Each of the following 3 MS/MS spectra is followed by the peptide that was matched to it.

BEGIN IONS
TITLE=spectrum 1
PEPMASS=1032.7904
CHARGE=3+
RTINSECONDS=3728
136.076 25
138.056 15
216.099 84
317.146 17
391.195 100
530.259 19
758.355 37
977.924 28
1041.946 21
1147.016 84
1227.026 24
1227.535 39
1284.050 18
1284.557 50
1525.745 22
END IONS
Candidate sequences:
* TNTNVNC[Carbamidomethyl]PIEC[Carbamidomethyl]FMPLDVQADRDDSRE	0.90
Modifications: carbamidomethylation on C7 and carbamidomethylation on C11
Molecular formula: C125H198N38O48S3
Calculated monoisotopic mass: 3095.3383 Da
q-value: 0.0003
Source protein: Fibronectin (FN1, Q28377)
Observed mass: 3095.349 Da
Identified fragments: 391.195 -> y3 +SRE | 758.355 -> y13^2+ | 1041.946 -> y17^2+ | 1147.016 -> y19^2+ +PI | 1227.026 -> y20^2+ +C[Carbamidomethyl] | 1284.050 -> y21^2+ +N | 216.099 -> b2 +TN | 317.146 -> b3 +T | 530.259 -> b5 +NV | 1227.535 -> y20^2+ M+1 | 1284.557 -> y21^2+ M+1

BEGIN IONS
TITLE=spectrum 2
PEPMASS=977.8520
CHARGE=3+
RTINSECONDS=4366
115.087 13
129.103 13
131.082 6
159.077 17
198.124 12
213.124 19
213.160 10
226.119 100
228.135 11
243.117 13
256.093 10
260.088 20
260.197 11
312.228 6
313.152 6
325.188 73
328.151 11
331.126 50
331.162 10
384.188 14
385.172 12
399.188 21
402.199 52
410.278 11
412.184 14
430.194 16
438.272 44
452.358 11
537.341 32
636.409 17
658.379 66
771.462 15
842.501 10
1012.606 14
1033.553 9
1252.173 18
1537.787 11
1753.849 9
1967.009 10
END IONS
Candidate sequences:
* ASDGVPQVIVVLTDGHSEDGLALPTAELK	0.90
Modifications: none
Molecular formula: C128H211N33O45
Calculated monoisotopic mass: 2930.5237 Da
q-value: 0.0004
Source protein: Collagen alpha-3(VI) chain (COL6A3, A0A5F5PTP6)
Observed mass: 2930.534 Da
Identified fragments: 260.197 -> y2 +LK | 658.379 -> y6 | 771.462 -> y7 +L | 842.501 -> y8 +A | 1012.606 -> y10 +GL | 1537.787 -> y15 | 1753.849 -> y17 +TD | 159.077 -> b2 +AS | 331.126 -> b4 +DG | 430.194 -> b5 +V | 129.103 -> y1-18 | 256.093 -> b3-18 | 412.184 -> b5-18 | 131.082 -> a2 | 402.199 -> a5 | 260.088 -> SDG internal | 312.228 -> VIV internal | 325.188 -> VPQ internal | 399.188 -> PTAE internal | 438.272 -> PQVI internal | 537.341 -> PQVIV internal | 636.409 -> PQVIVV internal

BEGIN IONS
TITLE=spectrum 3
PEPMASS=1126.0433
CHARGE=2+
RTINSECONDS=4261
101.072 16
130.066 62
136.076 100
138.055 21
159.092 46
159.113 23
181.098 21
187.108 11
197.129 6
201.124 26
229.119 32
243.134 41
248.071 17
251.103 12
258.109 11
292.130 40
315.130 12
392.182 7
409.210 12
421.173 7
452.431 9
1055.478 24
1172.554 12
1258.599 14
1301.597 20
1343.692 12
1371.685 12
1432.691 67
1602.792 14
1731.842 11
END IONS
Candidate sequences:
* LDYQEGLPGREISC[Carbamidomethyl]WSVEL	0.90
Modifications: carbamidomethylation on C14
Molecular formula: C99H151N25O33S
Calculated monoisotopic mass: 2250.0627 Da
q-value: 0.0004
Source protein: Inter-alpha-trypsin inhibitor heavy chain 4 (ITIH4, A0A3Q2H3F6)
Observed mass: 2250.072 Da
Identified fragments: 1432.691 -> y12 | 1602.792 -> y14 +GL | 1731.842 -> y15 +E | 229.119 -> b2 +LD | 392.182 -> b3 +Y | 1258.599 -> b11 | 1371.685 -> b12 +I | 243.134 -> y2-18 | 201.124 -> a2 | 1343.692 -> a12 | 159.113 -> SV-28 internal | 187.108 -> SV internal | 248.071 -> SC[Carbamidomethyl] internal | 258.109 -> QE internal | 292.130 -> YQ internal | 315.130 -> QEG internal | 421.173 -> YQE internal | 101.072 -> Imm-Q | 136.076 -> Imm-Y | 159.092 -> Imm-W

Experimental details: In terms of species, the sample is from Equus caballus. Digestion was done with trypsin. The instrument in this experiment was Q Exactive.